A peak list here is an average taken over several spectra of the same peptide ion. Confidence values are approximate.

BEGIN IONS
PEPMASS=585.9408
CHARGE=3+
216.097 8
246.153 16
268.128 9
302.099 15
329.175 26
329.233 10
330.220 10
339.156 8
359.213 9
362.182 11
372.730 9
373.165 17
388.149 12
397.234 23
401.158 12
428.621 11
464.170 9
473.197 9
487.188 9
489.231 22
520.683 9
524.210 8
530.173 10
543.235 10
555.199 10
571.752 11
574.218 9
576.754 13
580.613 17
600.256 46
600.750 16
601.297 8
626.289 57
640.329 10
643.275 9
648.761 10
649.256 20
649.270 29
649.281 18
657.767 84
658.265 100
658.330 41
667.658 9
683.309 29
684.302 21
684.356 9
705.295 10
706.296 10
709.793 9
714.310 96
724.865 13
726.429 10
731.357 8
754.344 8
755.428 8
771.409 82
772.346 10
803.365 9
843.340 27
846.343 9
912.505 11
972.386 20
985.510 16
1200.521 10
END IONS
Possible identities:
* TNIIN(+0.98)GGLEC(+57.02)GHGADAR (very high)
PTMs: deamidation on N5 and carbamidomethylation on C10 | Chemical formula: C70H114N24O27S | Matched intensity: 52% | Bond coverage: 12 of 16 | Order taken from the database: T1-N2, G13-D15, A16-R17
What each peak is: 658.27 (y13²⁺ iso1) | 714.31 (y14²⁺) | 657.77 (y13²⁺) | 626.29 (y6) | 600.26 (y12²⁺) | 649.27 (y13-NH3²⁺) | 683.31 (y7) | 843.34 (y8) | 329.18 (b3) | 489.23 (y5) | 684.30 (y7 iso1) | 972.39 (y9) | 246.15 (y2) | 600.75 (y12²⁺ iso1) | 571.75 (y11²⁺) | 648.76 (y13-H2O²⁺) | 543.24 (y10²⁺) | 705.30 (y14-H2O²⁺) | 216.10 (b2)

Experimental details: Sampled organism(s): Zea mays. The fragments were produced by CID.